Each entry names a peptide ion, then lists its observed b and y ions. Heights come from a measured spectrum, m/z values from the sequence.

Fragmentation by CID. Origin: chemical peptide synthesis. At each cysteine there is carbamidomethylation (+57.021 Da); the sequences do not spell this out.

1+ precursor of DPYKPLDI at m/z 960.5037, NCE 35
[376.150,140] b(3);
[457.266,120] y(4);
[504.245,140] b(4);
[585.361,130] y(5);
[714.382,140] b(6);
[748.424,120] y(6);
[829.409,170] b(7);
[845.477,1000] y(7)

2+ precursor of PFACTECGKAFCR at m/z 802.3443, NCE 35
[245.128,80] b(2);
[316.166,150] b(3);
[335.150,80] y(2);
[369.689,20] y(6) 2+;
[449.705,30] y(7) 2+;
[476.196,110] b(4);
[482.218,240] y(3);
[514.226,30] y(8) 2+;
[553.255,430] y(4);
[561.739,20] b(10) 2+;
[564.750,40] y(9) 2+;
[577.244,20] b(5);
[635.273,30] b(11) 2+;
[644.765,110] y(10) 2+;
[680.284,740] y(11) 2+;
[681.350,120] y(5);
[706.286,120] b(6);
[715.289,30] b(12) 2+;
[738.372,1000] y(6);
[753.818,330] y(12) 2+;
[866.317,50] b(7);
[898.402,510] y(7);
[923.339,10] b(8);
[1027.445,270] y(8);
[1051.434,210] b(9);
[1122.471,110] b(10);
[1128.492,370] y(9);
[1269.539,50] b(11);
[1288.523,200] y(10);
[1359.560,180] y(11);
[1429.570,100] b(12);
[1506.629,10] y(12)

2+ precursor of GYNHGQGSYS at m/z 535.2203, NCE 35
[269.113,463] y(2);
[356.145,49] y(3);
[401.167,49] b(8) 2+;
[413.167,171] y(4);
[472.194,73] b(4);
[482.699,1000] b(9) 2+;
[506.710,73] y(9) 2+;
[529.215,171] b(5);
[598.247,49] y(6);
[657.274,415] b(6);
[714.295,146] b(7);
[735.306,49] y(7);
[801.327,805] b(8);
[849.349,122] y(8);
[964.391,219] b(9)

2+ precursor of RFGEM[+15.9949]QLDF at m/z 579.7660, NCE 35
[166.086,40] y(1);
[245.624,30] b(4) 2+;
[281.113,240] y(2);
[304.177,20] b(2);
[361.198,20] b(3);
[383.171,40] b(6) 2+;
[394.197,30] y(3);
[439.713,200] b(7) 2+;
[490.241,50] b(4);
[497.227,1000] b(8) 2+;
[522.256,40] y(4);
[637.276,70] b(5);
[669.291,30] y(5);
[765.335,120] b(6);
[798.334,80] y(6);
[855.355,20] y(7);
[878.419,470] b(7);
[993.446,310] b(8)

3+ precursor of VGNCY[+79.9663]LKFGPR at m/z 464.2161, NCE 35
[157.097,20] b(2);
[175.119,10] y(1);
[272.172,10] y(2);
[329.193,60] y(3);
[431.171,40] b(4);
[458.193,10] b(7) 2+;
[476.262,90] y(4);
[480.739,40] y(7) 2+;
[560.754,120] y(8) 2+;
[604.357,10] y(5);
[617.776,400] y(9) 2+;
[646.286,1000] y(10) 2+;
[717.441,10] y(6);
[787.284,30] b(6)

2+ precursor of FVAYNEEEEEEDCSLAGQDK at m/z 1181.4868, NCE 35
[390.198,30] y(3);
[447.220,450] y(4);
[481.245,40] b(4);
[518.257,520] y(5);
[561.740,20] y(10) 2+;
[595.287,40] b(5);
[631.341,190] y(6);
[718.373,340] y(7);
[724.330,90] b(6);
[819.825,40] y(14) 2+;
[853.373,100] b(7);
[878.404,630] y(8);
[884.347,20] y(15) 2+;
[941.368,60] y(16) 2+;
[982.415,180] b(8);
[993.431,1000] y(9);
[1022.900,400] y(17) 2+;
[1058.418,430] y(18) 2+;
[1111.458,260] b(9);
[1122.473,940] y(10);
[1240.500,330] b(10);
[1251.516,910] y(11);
[1369.543,330] b(11);
[1380.558,860] y(12);
[1484.570,370] b(12);
[1509.601,790] y(13);
[1638.644,590] y(14);
[1644.601,200] b(13);
[1731.633,110] b(14);
[1767.686,400] y(15);
[1844.717,270] b(15);
[1881.729,540] y(16);
[1915.754,410] b(16);
[1972.775,60] b(17)

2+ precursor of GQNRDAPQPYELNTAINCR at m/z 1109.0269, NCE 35
[335.150,10] y(2);
[449.193,30] y(3);
[456.231,60] b(4);
[482.733,20] b(9) 2+;
[545.769,20] y(9) 2+;
[562.277,30] y(4);
[571.258,740] b(5);
[633.314,50] y(5);
[642.295,100] b(6);
[734.361,70] y(6);
[739.348,30] b(7);
[823.901,10] y(14) 2+;
[848.404,90] y(7);
[867.407,290] b(8);
[941.956,10] b(17) 2+;
[959.465,60] y(16) 2+;
[961.488,430] y(8);
[964.460,10] b(9);
[1016.487,80] y(17) 2+;
[1080.516,10] y(18) 2+;
[1090.531,100] y(9);
[1127.523,50] b(10);
[1253.594,30] y(10);
[1256.565,390] b(11);
[1350.647,420] y(11);
[1369.650,80] b(12);
[1478.706,30] y(12);
[1483.692,80] b(13);
[1575.758,360] y(13);
[1584.740,40] b(14);
[1646.796,1000] y(14);
[1655.777,50] b(15);
[1761.823,70] y(15);
[1768.861,80] b(16);
[1882.904,30] b(17)

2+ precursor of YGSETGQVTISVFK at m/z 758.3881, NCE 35
[221.092,24] b(2);
[294.181,247] y(2);
[308.124,47] b(3);
[393.250,94] y(3);
[437.167,106] b(4);
[480.282,812] y(4);
[538.214,106] b(5);
[540.308,47] y(10) 2+;
[593.366,235] y(5);
[595.236,47] b(6);
[648.346,118] y(12) 2+;
[676.856,71] y(13) 2+;
[694.413,859] y(6);
[723.294,94] b(7);
[793.482,494] y(7);
[822.363,200] b(8);
[921.540,212] y(8);
[923.411,59] b(9);
[978.562,1000] y(9);
[1036.495,212] b(10);
[1079.609,824] y(10);
[1123.527,47] b(11);
[1208.652,129] y(11);
[1222.595,71] b(12);
[1295.684,47] y(12);
[1352.706,59] y(13);
[1369.663,59] b(13)

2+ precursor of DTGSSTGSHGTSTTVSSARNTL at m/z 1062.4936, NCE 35
[503.294,50] y(4);
[574.331,50] y(5);
[639.266,10] b(14) 2+;
[661.363,110] y(6);
[693.269,20] b(8);
[716.363,60] y(14) 2+;
[732.316,20] b(16) 2+;
[748.395,480] y(7);
[759.879,30] y(15) 2+;
[788.390,50] y(16) 2+;
[830.328,220] b(9);
[838.914,100] y(17) 2+;
[847.463,150] y(8);
[882.430,90] y(18) 2+;
[887.349,70] b(10);
[889.401,100] b(19) 2+;
[925.946,100] y(19) 2+;
[946.422,120] b(20) 2+;
[948.511,220] y(9);
[954.456,220] y(20) 2+;
[988.397,260] b(11);
[996.946,140] b(21) 2+;
[1004.980,1000] y(21) 2+;
[1049.559,100] y(10);
[1075.429,30] b(12);
[1136.591,270] y(11);
[1176.476,30] b(13);
[1237.638,160] y(12);
[1277.524,70] b(14);
[1294.660,710] y(13);
[1376.592,160] b(15);
[1431.719,240] y(14);
[1463.625,50] b(16);
[1518.751,70] y(15);
[1550.656,10] b(17);
[1575.772,100] y(16);
[1621.694,30] b(18);
[1676.820,30] y(17)

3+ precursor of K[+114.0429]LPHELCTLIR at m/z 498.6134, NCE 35
[175.119,50] y(1);
[251.671,20] y(4) 2+;
[288.203,90] y(2);
[295.674,60] b(4) 2+;
[331.686,90] y(5) 2+;
[356.229,190] b(2);
[360.195,250] b(5) 2+;
[388.228,100] y(6) 2+;
[401.287,90] y(3);
[416.737,280] b(6) 2+;
[453.282,40] b(3);
[502.335,50] y(4);
[521.279,90] y(8) 2+;
[547.277,50] b(8) 2+;
[569.805,1000] y(9) 2+;
[590.341,140] b(4);
[603.819,80] b(9) 2+;
[626.348,90] y(10) 2+;
[660.361,40] b(10) 2+;
[662.365,370] y(5);
[719.383,90] b(5);
[775.449,110] y(6);
[832.468,30] b(6);
[904.492,70] y(7)

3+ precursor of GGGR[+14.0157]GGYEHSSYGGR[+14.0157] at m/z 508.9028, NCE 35
[189.135,10] y(1);
[246.156,10] y(2);
[303.178,90] y(3);
[342.188,10] b(4);
[374.672,10] b(8) 2+;
[389.186,230] y(7) 2+;
[399.210,20] b(5);
[443.202,1000] b(9) 2+;
[453.707,10] y(8) 2+;
[456.231,10] b(6);
[466.241,170] y(4);
[486.718,550] b(10) 2+;
[530.234,70] b(11) 2+;
[535.239,30] y(9) 2+;
[553.273,470] y(5);
[592.260,20] y(11) 2+;
[611.765,50] b(12) 2+;
[619.295,60] b(7);
[640.276,10] b(13) 2+;
[640.305,760] y(6);
[668.787,30] b(14) 2+;
[748.337,310] b(8);
[777.364,50] y(7);
[885.396,20] b(9)